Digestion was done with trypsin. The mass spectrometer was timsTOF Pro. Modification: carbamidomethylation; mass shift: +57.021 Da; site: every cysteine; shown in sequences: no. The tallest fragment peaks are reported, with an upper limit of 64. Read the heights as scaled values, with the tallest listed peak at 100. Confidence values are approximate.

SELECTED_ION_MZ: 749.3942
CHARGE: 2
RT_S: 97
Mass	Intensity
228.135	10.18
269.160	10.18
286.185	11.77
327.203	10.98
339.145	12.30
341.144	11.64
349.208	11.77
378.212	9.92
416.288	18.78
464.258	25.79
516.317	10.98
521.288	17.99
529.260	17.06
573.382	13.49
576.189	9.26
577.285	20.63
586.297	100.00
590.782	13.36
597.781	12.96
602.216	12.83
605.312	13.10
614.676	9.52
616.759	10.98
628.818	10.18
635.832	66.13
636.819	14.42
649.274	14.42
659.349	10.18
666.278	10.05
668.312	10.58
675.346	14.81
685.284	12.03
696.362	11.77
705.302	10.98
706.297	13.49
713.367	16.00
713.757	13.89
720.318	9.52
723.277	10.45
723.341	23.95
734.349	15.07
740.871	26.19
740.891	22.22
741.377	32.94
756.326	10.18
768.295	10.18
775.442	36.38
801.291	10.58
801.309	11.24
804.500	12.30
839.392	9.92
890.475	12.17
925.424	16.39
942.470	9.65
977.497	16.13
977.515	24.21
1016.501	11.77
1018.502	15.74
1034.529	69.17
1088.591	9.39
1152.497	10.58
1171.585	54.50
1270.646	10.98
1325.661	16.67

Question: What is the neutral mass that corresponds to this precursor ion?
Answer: 1496.774 Da. Working: subtract the proton mass 1.00728 from the m/z, then multiply by 2.

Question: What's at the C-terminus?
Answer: R (arginine).

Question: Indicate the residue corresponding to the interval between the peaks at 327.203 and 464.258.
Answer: They sit 137.055 apart, and that matches histidine (H) (residue mass 137.059).

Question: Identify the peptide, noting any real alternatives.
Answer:
- NIVHGSDSDKAAKR [almost certain, 99%]

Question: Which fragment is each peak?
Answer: y11++ 586.297 | y10 1034.529 | y12++ 635.832 | y11 1171.585 | y7 775.442 | parent-NH3++ 13C 741.377 | parent-NH3++ 740.871 | b4 464.258 | b7 723.341 | y11-H2O++ 577.285 | b5 521.288 | y9 977.497 | y5 573.382 | y8 890.475 | y2-NH3 286.185 | y10-H2O 1016.501 | b3 327.203 | y12 1270.646 | b2 228.135

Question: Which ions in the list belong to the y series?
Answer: y5, y7, y8, y9, y10, y11 and y12.

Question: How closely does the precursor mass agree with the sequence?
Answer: Computed m/z 749.3921, giving +2.9 ppm error.